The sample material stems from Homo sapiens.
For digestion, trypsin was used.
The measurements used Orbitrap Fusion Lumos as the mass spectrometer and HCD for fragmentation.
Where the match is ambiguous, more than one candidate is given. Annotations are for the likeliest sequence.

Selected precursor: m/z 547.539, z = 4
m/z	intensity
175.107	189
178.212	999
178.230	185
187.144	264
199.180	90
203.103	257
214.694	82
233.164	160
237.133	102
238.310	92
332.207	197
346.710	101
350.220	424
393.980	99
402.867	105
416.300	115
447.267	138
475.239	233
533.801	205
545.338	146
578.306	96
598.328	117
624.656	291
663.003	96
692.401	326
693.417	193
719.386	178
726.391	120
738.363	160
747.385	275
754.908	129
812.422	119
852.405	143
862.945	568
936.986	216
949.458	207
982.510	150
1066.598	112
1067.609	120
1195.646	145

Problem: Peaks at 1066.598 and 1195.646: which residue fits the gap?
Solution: The difference is 129.048, which corresponds to glutamate (E), residue mass 129.043.

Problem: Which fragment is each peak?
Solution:
y3 416.300
y4 545.338
y5 692.401
y5^2+ 346.710
y9 1066.598
y9^2+ 533.801
y10 1195.646
y10^2+ 598.328
y11^2+ 719.386
y12^2+ 754.908
y13^2+ 812.422
y14^2+ 862.945
y15^3+ 624.656
b2 203.103
a2 175.107
y9 isotope 1067.609

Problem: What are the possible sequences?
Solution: TTIFTDAK(gg)ESSTVFELKR - secure, 99%

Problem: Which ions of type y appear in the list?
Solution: y3, y4, y5, y9, y10, y11, y12, y13, y14 and y15.

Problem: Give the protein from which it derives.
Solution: Elongin-B (ELOB, Q15370), residues 12 to 29.

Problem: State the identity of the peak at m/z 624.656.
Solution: The peak at m/z 624.656 is y15^3+: the last 15 residues (FTDAKESSTVFELKR), charge 3+.